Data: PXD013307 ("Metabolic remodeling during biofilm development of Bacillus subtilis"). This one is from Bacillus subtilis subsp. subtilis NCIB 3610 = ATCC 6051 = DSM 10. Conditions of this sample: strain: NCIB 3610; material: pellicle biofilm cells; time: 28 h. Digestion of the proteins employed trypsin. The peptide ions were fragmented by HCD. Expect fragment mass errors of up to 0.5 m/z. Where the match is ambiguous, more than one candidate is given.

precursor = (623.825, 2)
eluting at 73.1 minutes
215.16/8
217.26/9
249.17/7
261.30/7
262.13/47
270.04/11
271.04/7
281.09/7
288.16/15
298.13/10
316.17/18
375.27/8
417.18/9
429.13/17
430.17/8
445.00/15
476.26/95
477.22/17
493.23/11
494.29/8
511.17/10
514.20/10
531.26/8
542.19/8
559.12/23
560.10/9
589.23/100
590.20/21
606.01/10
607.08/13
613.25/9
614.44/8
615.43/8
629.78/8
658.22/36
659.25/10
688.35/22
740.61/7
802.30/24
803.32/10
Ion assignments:
  288.16 y2+ +LR
  476.26 y4+ +GM
  589.23 y5+ +I
  688.35 y6+ +V
  802.30 y7+ +N
  298.13 b2+ +[-17.0265]-QW
  445.00 b3+ +F
  559.12 b4+ +N
  658.22 b5+ +V
  281.09 b2-NH3+
  542.19 b4-NH3+
  417.18 a3+
  531.26 a4+
  270.04 a2+ or y2-H2O+
  477.22 y4+ 13C
  560.10 b4+ 13C
  590.20 y5+ 13C
  659.25 b5+ 13C
  803.32 y7+ 13C
Leading candidate: [-17.0265]-QWFNVIGMLR
P(correct): 99%
PTMs: cyclisation to pyroglutamate on the N-terminus | Explained intensity: 65% | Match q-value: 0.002 | Observed mass: 1245.635 Da